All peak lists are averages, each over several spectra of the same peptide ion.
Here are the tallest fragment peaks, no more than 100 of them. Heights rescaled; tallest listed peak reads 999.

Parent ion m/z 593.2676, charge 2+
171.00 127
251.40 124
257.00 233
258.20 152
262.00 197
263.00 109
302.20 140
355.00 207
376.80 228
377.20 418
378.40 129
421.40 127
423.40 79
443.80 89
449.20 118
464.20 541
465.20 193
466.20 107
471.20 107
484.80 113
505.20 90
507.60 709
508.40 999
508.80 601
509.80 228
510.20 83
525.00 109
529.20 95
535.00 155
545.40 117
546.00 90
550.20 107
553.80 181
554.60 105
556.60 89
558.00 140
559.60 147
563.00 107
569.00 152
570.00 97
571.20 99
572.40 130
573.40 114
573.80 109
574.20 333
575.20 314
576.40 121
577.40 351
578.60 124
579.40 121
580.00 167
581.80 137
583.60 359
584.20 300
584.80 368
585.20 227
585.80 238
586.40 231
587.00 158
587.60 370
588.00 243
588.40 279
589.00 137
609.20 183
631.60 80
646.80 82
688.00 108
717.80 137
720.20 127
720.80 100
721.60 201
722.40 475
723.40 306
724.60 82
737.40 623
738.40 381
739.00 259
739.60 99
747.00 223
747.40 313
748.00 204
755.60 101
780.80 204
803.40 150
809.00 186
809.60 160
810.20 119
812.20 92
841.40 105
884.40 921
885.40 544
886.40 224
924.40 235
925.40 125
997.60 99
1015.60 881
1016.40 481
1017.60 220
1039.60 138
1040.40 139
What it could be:
- AVMFC(+57.02)LSDDK: 99%
PTMs: carbamidomethylation on C5; Calculated monoisotopic mass: 1184.5206 Da; Matched intensity: 35%; Backbone bonds with an ion: 8 of 9; Stretches of unproven order: D9-K10
Fragment annotation: 302.20 [b3] | 377.20 [y3] | 378.40 [y3 isotope] | 449.20 [b4] | 464.20 [y4] | 465.20 [y4 isotope] | 508.40 [y8 2+] | 558.00 [y9 2+] | 577.40 [y5] | 578.60 [y5 isotope] | 722.40 [b6] | 737.40 [y6] | 738.40 [y6 isotope] | 884.40 [y7] | 885.40 [y7 isotope] | 924.40 [b8] | 925.40 [b8 isotope] | 1015.60 [y8] | 1016.40 [y8 isotope]

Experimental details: In terms of species, the sample is from Danio rerio. The fragments were produced by CID. Fragments were measured at unit resolution, so match them within 0.5 m/z.